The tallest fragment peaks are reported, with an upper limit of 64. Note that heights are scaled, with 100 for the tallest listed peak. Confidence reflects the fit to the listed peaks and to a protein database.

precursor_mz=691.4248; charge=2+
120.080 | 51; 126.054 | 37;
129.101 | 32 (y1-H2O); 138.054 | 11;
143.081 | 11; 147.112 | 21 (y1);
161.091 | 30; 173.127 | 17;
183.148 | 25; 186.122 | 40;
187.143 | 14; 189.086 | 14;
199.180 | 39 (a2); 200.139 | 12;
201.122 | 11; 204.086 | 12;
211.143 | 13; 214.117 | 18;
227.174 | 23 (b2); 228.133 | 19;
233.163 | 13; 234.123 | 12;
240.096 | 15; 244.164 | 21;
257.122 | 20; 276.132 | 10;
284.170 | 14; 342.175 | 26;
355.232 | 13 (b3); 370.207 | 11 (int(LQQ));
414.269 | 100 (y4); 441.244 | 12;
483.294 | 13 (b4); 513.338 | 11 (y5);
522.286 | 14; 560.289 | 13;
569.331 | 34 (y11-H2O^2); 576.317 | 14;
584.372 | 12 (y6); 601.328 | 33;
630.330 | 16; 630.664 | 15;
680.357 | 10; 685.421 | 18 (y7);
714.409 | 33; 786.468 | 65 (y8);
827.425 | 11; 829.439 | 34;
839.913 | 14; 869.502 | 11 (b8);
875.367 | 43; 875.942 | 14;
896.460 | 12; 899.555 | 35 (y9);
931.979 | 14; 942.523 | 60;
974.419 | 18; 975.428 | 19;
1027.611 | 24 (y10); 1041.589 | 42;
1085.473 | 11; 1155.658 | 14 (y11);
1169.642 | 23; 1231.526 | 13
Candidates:
1. LLQQITTAVPGLK, probability 99%
Theoretical neutral mass: 1380.8341 Da
Error: +0.7 ppm
Matched intensity: 33%
Cleavages seen: 9 of 12

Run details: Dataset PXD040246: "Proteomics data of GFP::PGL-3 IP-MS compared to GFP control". Species: Caenorhabditis elegans. Sample details: material: embryos; treatment: heat stress (26 °C); extract: GFP-Trap immunoprecipitation. Digestion enzyme: trypsin. These are HCD spectra acquired on Orbitrap Exploris 480.